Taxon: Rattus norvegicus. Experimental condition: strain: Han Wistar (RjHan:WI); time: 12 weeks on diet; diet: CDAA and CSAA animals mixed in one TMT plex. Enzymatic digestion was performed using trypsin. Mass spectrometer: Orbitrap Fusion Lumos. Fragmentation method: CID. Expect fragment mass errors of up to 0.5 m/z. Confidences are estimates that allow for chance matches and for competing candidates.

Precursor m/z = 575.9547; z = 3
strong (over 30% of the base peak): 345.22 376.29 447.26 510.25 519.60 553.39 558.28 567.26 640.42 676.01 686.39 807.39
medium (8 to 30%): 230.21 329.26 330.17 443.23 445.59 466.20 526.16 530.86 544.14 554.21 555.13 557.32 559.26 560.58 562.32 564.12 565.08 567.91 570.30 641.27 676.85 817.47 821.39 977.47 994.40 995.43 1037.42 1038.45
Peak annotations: 376.29 is y1, 447.26 is y2, 345.22 is y4 2+, 821.39 is b5, 1037.42 is b7, 519.60 is b7 2+, 640.42 is b9 2+, 676.01 is b10 2+, 544.14 is b3-NH3, 570.30 is p-H2O 3+, 1038.45 is b7 13C
Match: (tmt)-NC(cam)GEMSEIEAK(tmt)
Probability correct: 45%
Runners-up: (tmt)-N(deam)C(cam)GQMSEIEAK(tmt) 30%